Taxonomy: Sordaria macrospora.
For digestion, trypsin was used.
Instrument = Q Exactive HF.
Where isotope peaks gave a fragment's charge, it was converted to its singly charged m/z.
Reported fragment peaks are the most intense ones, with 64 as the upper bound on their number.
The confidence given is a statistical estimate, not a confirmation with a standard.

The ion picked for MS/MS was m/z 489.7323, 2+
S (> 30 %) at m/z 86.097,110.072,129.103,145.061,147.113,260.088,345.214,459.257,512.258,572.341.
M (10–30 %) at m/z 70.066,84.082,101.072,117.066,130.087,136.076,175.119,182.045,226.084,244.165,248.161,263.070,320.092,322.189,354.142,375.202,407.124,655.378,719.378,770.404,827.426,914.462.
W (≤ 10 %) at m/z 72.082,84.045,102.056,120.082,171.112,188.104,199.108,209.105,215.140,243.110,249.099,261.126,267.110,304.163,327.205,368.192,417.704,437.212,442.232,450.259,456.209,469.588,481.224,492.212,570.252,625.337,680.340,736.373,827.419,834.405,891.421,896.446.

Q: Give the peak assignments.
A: [(147.113, "y1 +K"), (248.161, "y2 +T"), (345.214, "y3 +P"), (459.257, "y4 +N"), (572.341, "y5 +L"), (719.378, "y6 +M(ox)"), (834.405, "y7 +D"), (417.704, "y7 2+"), (891.421, "y8 +G"), (145.061, "b2 +SG"), (260.088, "b3 +D"), (407.124, "b4 +M(ox)"), (129.103, "y1-H2O"), (130.087, "y1-NH3"), (327.205, "y3-H2O"), (442.232, "y4-NH3"), (655.378, "y6-CH4SO"), (770.404, "y7-CH4SO"), (827.426, "y8-CH4SO"), (437.212, "y8-H2O 2+"), (456.209, "b5-CH4SO"), (570.252, "b6-CH4SO"), (117.066, "a2"), (481.224, "parent-NH3 2+"), (171.112, "internal-PT-CO"), (199.108, "internal-PT"), (261.126, "internal-M(ox)L"), (263.070, "internal-DM(ox)"), (320.092, "internal-GDM(ox)"), (70.066, "imm P"), (84.082, "imm K-NH3"), (86.097, "imm L/I")]

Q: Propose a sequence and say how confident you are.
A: SGDM(ox)LNPTK (99%)

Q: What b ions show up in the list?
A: b2, b3 and b4.

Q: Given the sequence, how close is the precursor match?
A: The mass error is +1.3 ppm, as the calculated m/z is 489.7317.

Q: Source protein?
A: Pyruvate carboxylase (SMACR_05967, A0A8S8ZUM7), residues 680 to 688.